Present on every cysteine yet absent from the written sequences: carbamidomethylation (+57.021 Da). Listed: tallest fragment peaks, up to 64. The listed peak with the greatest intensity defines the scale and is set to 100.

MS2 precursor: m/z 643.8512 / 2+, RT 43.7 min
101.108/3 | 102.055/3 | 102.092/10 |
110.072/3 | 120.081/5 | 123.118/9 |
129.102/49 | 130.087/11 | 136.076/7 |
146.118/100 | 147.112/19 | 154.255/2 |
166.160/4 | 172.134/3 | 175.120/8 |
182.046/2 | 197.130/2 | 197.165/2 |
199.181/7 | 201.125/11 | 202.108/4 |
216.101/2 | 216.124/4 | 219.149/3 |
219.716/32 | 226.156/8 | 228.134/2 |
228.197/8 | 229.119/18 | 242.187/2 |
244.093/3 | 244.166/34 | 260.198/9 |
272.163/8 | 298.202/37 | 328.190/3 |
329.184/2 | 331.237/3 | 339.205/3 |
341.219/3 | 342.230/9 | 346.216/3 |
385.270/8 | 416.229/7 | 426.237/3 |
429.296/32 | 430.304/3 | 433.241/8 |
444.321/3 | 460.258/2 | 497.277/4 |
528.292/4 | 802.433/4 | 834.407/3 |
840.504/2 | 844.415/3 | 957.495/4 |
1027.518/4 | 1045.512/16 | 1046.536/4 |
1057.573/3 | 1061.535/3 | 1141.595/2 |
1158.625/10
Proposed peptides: {"KLNEDLNEALK": "90%"}
Mods: none | Molecular formula: C55H95N15O20 | Matched intensity: 21% | Bonds covered: 5 of 10 | Protein: Lamin Dm0 (Lam, P08928) | Protein positions: 180-190 | Neutral mass: 1285.688 Da | Residues the ladder does not order: K1-L2, N3-E4, D5-E8
Explained peaks: 101.108: a1+; 102.055: E immonium; 129.102: y1-H2O+; 130.087: y1-NH3+; 147.112: y1+; 242.187: b2+; 260.198: y2+; 331.237: y3+; 339.205: b3-NH3+; 802.433: y7+; 1027.518: b9+; 1045.512: y9+; 1141.595: y10-NH3+

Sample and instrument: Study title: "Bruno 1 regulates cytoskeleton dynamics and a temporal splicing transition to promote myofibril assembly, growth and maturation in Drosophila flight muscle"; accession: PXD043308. The biological source of the sample is Drosophila melanogaster. The sample: material: flight muscle. The peptides come from proteins digested with trypsin. Tandem mass spectra were obtained on Q Exactive HF by means of HCD fragmentation.